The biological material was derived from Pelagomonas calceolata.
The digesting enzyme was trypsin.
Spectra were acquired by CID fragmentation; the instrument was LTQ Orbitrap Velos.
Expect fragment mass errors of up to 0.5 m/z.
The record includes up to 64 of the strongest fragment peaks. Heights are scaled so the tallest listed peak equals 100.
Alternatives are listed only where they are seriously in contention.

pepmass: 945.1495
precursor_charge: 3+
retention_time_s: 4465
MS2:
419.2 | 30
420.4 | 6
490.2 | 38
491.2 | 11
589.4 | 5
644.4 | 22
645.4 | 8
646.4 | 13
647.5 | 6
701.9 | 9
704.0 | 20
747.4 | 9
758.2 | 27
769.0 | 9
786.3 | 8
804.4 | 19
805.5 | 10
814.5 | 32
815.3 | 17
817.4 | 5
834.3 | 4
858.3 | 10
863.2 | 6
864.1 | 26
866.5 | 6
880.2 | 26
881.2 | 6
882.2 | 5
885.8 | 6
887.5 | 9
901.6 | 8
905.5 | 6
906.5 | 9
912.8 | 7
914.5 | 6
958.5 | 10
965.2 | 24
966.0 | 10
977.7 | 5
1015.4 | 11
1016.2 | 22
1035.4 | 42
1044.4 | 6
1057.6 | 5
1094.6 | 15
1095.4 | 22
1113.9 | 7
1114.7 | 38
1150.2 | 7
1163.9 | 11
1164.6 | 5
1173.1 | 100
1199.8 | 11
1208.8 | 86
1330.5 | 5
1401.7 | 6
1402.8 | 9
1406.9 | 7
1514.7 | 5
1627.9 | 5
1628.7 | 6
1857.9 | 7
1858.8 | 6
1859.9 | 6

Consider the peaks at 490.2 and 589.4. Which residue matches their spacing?
Gap 99.2: valine (V), residue mass 99.1.

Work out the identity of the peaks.
y3 +PFR	419.2
y4 +A	490.2
y5 +V	589.4
y6 +G	646.4
y7 +T	747.4
y8 +G	804.4
y9 +T	905.5
y21(2+)	1095.4
y23(2+) +LL	1208.8
b4	644.4
b11	1401.7
b12 +I	1514.7
b12(2+)	758.2
b13 +I	1627.9
b13(2+)	814.5
b14(2+) +M	880.2
b15 +V	1857.9
b16(2+) +A	965.2
b17(2+) +T	1015.4
b19(2+) +GT	1094.6
y8-H2O	786.3
y9-H2O	887.5
y10-H2O	958.5
y11-H2O	1057.6
b18-H2O(2+)	1035.4
b20-H2O(2+)	1113.9
y4+i	491.2
b4+i	645.4
y6+i	647.5
y8+i	805.5
b13+i	1628.7
b15+i	1858.8

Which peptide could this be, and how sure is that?
[TMT6plex]-GMLLPDDDEADIIMVATGTGVAPFR - very high

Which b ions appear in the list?
b4, b11, b12, b13, b14, b15, b16, b17 and b19.

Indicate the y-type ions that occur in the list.
y3, y4, y5, y6, y7, y8, y9, y21 and y23.